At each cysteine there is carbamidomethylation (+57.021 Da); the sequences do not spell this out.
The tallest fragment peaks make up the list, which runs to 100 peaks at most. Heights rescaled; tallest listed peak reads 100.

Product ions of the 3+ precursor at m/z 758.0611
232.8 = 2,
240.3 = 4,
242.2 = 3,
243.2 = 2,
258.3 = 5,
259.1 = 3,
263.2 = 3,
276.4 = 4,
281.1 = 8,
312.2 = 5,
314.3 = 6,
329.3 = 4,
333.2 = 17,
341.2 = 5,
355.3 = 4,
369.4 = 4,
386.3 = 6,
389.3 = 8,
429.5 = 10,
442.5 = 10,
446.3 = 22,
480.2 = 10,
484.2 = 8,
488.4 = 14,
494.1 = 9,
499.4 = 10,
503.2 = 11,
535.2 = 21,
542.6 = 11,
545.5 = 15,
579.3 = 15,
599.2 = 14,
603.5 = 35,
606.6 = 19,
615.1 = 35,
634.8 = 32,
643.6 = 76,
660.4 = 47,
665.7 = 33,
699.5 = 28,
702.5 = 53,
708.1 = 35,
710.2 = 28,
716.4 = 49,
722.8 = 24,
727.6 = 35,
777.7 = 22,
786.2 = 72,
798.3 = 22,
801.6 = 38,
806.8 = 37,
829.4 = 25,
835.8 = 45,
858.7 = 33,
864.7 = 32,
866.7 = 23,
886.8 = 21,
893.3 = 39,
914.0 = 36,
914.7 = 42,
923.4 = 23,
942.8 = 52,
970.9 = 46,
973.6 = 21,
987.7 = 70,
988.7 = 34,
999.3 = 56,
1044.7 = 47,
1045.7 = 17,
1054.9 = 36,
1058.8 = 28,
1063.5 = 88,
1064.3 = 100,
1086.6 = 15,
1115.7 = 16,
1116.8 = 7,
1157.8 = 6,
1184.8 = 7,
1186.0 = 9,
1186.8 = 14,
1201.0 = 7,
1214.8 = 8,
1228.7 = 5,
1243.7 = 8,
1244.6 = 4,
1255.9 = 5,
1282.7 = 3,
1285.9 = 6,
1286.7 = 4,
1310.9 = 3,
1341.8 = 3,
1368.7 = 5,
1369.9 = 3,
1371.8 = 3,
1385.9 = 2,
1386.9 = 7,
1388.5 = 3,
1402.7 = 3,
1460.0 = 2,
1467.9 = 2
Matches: no confident match

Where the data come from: The sample analysed here came from Homo sapiens. Experimental condition: strain: MDA-MB-231; material: cells; extract: avidin pulldown of biotinylated proteins. Proteins were cut into peptides with trypsin. Instrument = LTQ Orbitrap Velos. MS2 resolution: low (0.5 m/z tolerance).